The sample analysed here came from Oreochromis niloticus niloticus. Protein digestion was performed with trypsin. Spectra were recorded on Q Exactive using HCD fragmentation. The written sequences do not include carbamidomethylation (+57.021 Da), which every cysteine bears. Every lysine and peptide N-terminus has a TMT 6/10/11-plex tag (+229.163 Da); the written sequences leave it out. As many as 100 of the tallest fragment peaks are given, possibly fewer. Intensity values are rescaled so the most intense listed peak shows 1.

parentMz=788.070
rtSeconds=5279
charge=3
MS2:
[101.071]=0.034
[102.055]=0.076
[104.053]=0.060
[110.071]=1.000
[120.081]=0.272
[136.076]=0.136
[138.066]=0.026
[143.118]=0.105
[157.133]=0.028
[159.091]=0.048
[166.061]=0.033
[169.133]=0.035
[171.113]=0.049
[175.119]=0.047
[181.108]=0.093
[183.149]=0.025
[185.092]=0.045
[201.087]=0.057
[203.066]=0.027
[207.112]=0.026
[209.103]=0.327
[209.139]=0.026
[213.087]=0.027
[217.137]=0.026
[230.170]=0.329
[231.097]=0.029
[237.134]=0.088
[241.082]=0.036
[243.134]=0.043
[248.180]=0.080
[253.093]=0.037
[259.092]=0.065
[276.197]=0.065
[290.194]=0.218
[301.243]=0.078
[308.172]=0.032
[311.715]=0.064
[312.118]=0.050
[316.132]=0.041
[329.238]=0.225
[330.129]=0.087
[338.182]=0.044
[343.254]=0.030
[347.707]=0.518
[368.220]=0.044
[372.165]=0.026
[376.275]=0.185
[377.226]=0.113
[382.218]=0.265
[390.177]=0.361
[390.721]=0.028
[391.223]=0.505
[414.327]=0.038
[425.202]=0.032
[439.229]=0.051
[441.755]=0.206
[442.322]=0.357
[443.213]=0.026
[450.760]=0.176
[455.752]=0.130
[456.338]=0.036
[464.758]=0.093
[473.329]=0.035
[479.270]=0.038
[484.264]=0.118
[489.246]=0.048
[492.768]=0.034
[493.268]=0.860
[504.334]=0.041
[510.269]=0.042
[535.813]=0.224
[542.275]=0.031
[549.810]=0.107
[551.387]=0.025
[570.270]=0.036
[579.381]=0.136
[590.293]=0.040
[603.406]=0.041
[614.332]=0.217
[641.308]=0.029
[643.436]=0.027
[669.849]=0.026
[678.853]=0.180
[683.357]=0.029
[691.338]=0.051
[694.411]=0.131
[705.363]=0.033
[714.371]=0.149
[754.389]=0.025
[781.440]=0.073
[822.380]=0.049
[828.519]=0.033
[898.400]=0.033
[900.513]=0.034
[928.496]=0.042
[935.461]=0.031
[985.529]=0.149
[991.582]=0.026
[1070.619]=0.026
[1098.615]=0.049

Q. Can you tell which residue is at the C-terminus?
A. Tyrosine (Y)

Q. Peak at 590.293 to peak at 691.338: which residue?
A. The two peaks differ by 101.045; this matches threonine (T), residue mass 101.048.

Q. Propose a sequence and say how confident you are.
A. VIHDSFGIEEALMTTVHAY
Confidence in the match: 99%

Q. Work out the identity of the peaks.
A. 110.071 (H immonium), 493.268 (b7++), 347.707 (b4++), 391.223 (b5++), 390.177 (y3+), 442.322 (b2+), 230.170 (tag ion), 209.103 (internal-HA), 120.081 (F immonium), 382.218 (b5-H2O++), 329.238 (b1+), 290.194 (b3++), 614.332 (b9++), 678.853 (b10++), 714.371 (b11++), 985.529 (b7+), 136.076 (Y immonium), 579.381 (b3+), 694.411 (b4+), 455.752 (b6-H2O++), 484.264 (b7-H2O++), 549.810 (b8++), 143.118 (internal-GI-CO), 181.108 (internal-HA-CO), 464.758 (b6++), 237.134 (internal-VH), 330.129 (internal-EEA), 301.243 (a1+), 102.055 (E immonium), 781.440 (b5+), 259.092 (internal-EE), 104.053 (M immonium), 201.087 (internal-EA), 691.338 (y6+), 439.229 (internal-TTVH), 312.118 (internal-EEA-H2O), 1098.615 (b8+), 171.113 (internal-GI), 822.380 (y7+), 489.246 (y4+), 338.182 (internal-TVH), 243.134 (internal-IE), 590.293 (y5+), 414.327 (a2+), 253.093 (internal-HD), 241.082 (internal-EE-H2O), 705.363 (b11-H2O++), 308.172 (internal-VHA), 935.461 (y8+), 231.097 (internal-EE-CO), 203.066 (internal-DS), 669.849 (b10-H2O++), 1070.619 (a8+), 372.165 (y3-H2O+), 443.213 (internal-IEEA), 209.139 (internal-VH-CO), 551.387 (a3+)

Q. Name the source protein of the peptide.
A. Glyceraldehyde-3-phosphate dehydrogenase (GAPDHS, A0A669F4W8), residues 203 to 221 (not unique: other genes encoding it, 1).

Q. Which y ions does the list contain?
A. y3, y4, y5, y6, y7 and y8.

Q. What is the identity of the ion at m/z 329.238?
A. m/z 329.238 is identified as b1+, representing the first residue (V), charge 1+.

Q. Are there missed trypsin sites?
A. No, none.